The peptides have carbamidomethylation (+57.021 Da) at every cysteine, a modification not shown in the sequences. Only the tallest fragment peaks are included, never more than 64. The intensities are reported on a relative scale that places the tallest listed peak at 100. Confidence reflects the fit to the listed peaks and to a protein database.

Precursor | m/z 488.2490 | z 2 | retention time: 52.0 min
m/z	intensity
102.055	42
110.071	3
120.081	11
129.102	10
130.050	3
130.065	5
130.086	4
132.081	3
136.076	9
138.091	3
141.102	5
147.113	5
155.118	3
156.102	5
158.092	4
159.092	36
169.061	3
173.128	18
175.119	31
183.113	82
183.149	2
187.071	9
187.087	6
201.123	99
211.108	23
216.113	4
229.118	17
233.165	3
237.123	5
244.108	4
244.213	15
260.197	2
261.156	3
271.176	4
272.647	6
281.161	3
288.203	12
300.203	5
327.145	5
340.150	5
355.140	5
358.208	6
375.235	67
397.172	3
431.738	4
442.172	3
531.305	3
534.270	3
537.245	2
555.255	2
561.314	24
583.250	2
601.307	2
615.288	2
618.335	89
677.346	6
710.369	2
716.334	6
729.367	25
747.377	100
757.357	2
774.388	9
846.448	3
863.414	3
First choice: EVEGWSIR [99%]
Calculated monoisotopic mass: 974.4821 Da
Matched intensity: 70%
Cleavages seen: 7 of 7
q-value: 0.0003
Identified fragments: y1 (175.119), y2 (288.203), y3 (375.235), y4 (561.314), y4^2+ (281.161), y5 (618.335), y6 (747.377), y7 (846.448), b2 (229.118), y1-NH3 (158.092), y2-NH3 (271.176), y3-NH3 (358.208), y4-NH3^2+ (272.647), y5-NH3 (601.307), y6-H2O (729.367), b2-H2O (211.108), b3-H2O (340.150), b4-H2O (397.172), b5-H2O (583.250), a1 (102.055), a2 (201.123), int EG-H2O (169.061), int EG (187.071), int GW-CO (216.113), int GW (244.108), immonium W (159.092)

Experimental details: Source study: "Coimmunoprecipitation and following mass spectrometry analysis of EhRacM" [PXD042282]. Sample origin: Entamoeba histolytica HM-1:IMSS. Protein cleavage by trypsin. Spectra were acquired on Orbitrap Fusion Lumos.